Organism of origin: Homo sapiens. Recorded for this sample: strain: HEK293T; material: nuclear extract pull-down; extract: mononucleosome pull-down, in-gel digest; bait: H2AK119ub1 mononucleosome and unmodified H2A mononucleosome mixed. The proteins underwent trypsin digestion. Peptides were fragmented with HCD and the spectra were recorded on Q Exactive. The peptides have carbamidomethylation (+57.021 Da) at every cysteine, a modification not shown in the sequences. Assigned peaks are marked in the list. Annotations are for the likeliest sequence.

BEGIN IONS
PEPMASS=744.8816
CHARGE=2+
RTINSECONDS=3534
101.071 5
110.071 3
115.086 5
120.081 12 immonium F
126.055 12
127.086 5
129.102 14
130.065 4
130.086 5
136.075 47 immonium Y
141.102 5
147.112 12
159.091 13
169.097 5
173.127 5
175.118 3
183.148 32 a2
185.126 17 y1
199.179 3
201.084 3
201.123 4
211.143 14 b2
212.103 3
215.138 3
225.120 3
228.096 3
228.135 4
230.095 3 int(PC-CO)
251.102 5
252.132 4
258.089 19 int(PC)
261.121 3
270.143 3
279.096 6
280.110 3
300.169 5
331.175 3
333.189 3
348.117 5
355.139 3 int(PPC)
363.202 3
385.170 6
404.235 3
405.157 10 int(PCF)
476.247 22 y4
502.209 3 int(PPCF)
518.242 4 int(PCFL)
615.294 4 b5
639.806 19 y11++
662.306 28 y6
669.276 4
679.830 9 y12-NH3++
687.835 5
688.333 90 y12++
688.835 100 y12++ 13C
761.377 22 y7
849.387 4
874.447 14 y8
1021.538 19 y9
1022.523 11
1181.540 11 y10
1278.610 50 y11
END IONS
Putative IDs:
  IPPCFLVGEGAYR(+10.01) 0.99
Modifications: a heavy SILAC label on R13 | Elemental formula: C62[13C]6H103N13[15N]4O18S | Calculated mass: 1487.7470 Da | Intensity explained: 74% | Bond coverage: 9 of 12 | Species: Homo sapiens | Order taken from the database: G8-E9, G10-Y12